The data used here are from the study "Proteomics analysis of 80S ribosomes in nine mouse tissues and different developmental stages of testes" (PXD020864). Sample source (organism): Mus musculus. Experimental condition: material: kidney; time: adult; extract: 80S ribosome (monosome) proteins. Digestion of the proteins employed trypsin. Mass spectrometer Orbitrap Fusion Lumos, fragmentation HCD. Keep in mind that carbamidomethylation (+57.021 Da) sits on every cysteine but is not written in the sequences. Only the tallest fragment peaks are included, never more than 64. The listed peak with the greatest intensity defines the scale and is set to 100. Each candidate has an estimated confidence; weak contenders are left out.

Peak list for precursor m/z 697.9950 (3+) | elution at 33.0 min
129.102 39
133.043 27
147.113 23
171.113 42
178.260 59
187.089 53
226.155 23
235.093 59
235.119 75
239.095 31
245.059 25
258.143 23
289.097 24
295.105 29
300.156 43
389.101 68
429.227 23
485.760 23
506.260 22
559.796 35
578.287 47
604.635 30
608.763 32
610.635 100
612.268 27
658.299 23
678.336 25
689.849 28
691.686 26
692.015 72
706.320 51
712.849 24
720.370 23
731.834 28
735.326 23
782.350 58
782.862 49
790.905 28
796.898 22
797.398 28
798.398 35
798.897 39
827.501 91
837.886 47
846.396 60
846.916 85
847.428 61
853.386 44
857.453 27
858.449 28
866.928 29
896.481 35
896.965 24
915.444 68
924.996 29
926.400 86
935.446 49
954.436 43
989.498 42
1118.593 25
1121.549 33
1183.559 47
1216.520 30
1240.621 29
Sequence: MMPHANKVTQTFGENMQK - 0.90
Modified residues: none
Precursor mass error: -3.3 ppm
Explained intensity: 25%
Bond coverage: 8 of 17
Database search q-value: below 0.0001
Protein match: Apolipoprotein A-IV (Apoa4, P06728)
Position in protein: 113-130
Precursor neutral mass: 2090.963 Da
Peak assignments: {"y1-H2O": 129.102, "y1": 147.113, "a2": 235.093, "y2-NH3": 258.143, "y15+++": 578.287, "y16+++": 610.635, "y6": 706.320, "y14++": 798.398, "y14++ isotope": 798.897, "y7": 853.386, "y15++": 866.928, "y16++": 915.444, "y8": 954.436, "y10": 1183.559}